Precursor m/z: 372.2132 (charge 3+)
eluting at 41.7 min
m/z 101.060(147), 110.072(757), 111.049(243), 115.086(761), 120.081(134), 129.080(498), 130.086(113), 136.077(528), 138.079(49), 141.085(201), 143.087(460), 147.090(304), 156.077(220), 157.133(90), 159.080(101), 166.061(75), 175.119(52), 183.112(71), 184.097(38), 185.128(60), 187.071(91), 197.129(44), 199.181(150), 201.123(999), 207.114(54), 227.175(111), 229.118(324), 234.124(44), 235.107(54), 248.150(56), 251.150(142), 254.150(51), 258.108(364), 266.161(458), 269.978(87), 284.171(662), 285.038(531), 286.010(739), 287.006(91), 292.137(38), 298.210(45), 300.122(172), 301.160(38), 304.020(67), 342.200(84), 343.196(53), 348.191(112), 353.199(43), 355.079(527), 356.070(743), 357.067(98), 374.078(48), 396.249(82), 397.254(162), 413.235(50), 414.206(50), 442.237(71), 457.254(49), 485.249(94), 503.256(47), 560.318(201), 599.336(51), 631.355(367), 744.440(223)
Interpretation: AADLLAYIHK - 0.99
PTMs: none | Monoisotopic mass: 1113.6182 Da | Error: -0.4 ppm | From protein: Transient receptor potential cation channel subfamily M member 7 (TRPM7, Q96QT4) | Measured neutral mass: 1113.618 Da | Order not shown by the fragments: A1-D3, H9-K10
Fragment assignments:
mz,ion
115.086,a2+
110.072,imm. H
284.171,y2+
136.077,imm. Y
266.161,y2-H2O+
631.355,y5+
258.108,b3+
744.440,y6+
560.318,y4+
397.254,y3+
130.086,y1-NH3+
348.191,internal LAY
485.249,internal AYIH
342.200,internal DLL
413.235,internal ADLL
298.210,internal LLA

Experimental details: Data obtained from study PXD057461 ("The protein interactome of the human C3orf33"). Sample species: Homo sapiens. The study maps the protein interaction partners of the poorly characterised human protein C3orf33. U2OS cells stably expressing C3orf33 with an N-terminal or C-terminal 3xFlag tag were used for anti-Flag affinity purification followed by mass spectrometry. Conditions of this sample: strain: U2OS; material: cells; genotype: stable expression of 3xFlag-tagged C3orf33; treatment: anti-Flag affinity purification; medium: DMEM high glucose with 10% FBS; extract: anti-Flag bead eluate (3xFlag peptide competition). The proteins had been digested by trypsin. Source instrument: Q Exactive.